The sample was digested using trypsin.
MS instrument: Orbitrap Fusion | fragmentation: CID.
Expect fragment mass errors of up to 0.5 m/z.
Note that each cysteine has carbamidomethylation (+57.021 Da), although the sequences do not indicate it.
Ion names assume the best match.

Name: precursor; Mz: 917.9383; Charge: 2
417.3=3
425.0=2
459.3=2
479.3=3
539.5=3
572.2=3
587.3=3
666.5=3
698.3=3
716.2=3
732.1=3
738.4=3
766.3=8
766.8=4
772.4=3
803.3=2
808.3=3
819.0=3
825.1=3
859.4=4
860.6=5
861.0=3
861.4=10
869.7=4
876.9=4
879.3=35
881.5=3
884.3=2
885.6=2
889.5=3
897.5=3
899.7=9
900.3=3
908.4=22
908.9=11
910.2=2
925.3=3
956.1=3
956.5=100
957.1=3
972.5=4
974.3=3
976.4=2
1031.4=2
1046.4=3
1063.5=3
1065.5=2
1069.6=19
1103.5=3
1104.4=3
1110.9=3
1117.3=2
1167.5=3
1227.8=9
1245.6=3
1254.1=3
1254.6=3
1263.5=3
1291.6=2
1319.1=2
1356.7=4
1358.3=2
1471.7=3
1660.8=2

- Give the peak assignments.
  {"459.3": "y5", "572.2": "y6 +L", "772.4": "y8 +AE", "859.4": "y9 +S", "956.5": "y10 +P", "1069.6": "y11 +L", "1227.8": "y13 +SA", "1356.7": "y14 +E", "1471.7": "y15 +D", "766.3": "b7", "879.3": "b8 +L", "976.4": "b9 +P", "1063.5": "b10 +S", "1263.5": "b12 +AE", "1660.8": "b17", "861.4": "b8-H2O", "1245.6": "b12-H2O", "738.4": "a7", "908.9": "p-H2O 2+"}

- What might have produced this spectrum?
  YEADESALPSAELGGAVR, secure, 99%

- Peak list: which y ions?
  y5, y6, y8, y9, y10, y11, y13, y14 and y15.

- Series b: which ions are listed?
  b7, b8, b9, b10, b12 and b17.